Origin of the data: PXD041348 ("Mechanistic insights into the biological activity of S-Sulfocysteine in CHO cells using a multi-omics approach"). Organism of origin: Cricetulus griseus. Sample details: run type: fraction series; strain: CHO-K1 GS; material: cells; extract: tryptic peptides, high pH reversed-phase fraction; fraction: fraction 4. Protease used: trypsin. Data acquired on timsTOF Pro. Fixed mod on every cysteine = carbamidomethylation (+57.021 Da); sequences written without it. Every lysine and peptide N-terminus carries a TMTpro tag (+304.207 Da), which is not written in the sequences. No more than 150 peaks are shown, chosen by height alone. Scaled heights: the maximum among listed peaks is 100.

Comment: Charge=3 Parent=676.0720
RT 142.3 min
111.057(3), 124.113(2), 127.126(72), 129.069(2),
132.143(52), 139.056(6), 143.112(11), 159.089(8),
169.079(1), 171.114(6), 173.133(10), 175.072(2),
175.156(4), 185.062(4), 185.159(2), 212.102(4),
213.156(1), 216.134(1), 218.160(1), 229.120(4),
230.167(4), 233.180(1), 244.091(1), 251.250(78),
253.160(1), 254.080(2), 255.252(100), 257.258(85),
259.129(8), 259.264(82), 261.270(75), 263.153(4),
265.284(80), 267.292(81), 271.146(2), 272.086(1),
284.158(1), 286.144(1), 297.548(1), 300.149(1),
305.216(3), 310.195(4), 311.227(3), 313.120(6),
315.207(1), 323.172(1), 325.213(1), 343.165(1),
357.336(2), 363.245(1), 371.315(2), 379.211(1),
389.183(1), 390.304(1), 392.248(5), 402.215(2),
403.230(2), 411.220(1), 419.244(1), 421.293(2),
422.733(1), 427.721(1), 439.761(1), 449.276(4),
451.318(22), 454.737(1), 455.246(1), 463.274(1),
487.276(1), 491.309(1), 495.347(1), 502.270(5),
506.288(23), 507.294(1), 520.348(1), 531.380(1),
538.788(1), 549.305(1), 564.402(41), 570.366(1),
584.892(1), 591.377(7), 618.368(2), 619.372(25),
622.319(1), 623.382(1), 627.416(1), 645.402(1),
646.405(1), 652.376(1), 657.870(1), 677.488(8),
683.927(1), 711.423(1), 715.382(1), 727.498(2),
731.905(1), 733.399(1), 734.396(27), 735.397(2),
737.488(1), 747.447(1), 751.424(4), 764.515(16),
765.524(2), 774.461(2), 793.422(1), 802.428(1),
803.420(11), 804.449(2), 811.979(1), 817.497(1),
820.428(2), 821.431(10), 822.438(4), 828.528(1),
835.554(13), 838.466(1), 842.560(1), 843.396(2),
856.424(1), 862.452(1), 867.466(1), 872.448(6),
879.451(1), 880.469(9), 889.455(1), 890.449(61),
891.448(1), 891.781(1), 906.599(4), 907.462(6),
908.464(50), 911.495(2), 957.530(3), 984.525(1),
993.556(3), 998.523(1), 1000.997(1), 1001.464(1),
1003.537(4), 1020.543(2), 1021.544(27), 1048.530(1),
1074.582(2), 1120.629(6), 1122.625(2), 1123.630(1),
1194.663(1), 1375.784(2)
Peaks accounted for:
| m/z | ion |
|---|---|
| 127.13 | reporter ion |
| 132.14 | reporter ion |
| 305.22 | whole tag |
| 392.25 | b1 |
| 451.32 | y1 |
| 506.29 | b3 |
| 507.29 | b3+i |
| 564.40 | y2 |
| 591.38 | a4 |
| 619.37 | b4 |
| 734.40 | b5 |
| 735.40 | b5+i |
| 764.52 | y4 |
| 765.52 | y4+i |
| 803.42 | b6-H2O |
| 821.43 | b6 |
| 822.44 | b6+i |
| 835.55 | y5 |
| 880.47 | a7 |
| 890.45 | b7-H2O |
| 891.45 | b7-H2O+i |
| 906.60 | y6 |
| 908.46 | b7 |
| 993.56 | a8 |
| 1003.54 | b8-H2O |
| 1021.54 | b8 |
Best candidate: SGGLDSSLVAASLLK (very high, 99%)
Mods: only the fixed ones
Molecular formula: C77[13C]14H158N18[15N]4O28
Calculated monoisotopic mass: 2025.1967 Da
Error: -1.2 ppm
Cleavages seen: 12 of 14
Protein: Asparagine synthetase [glutamine-hydrolyzing] (ASNS, P19891)
Taxon: Cricetulus griseus
Residues the ladder does not order: S12-L13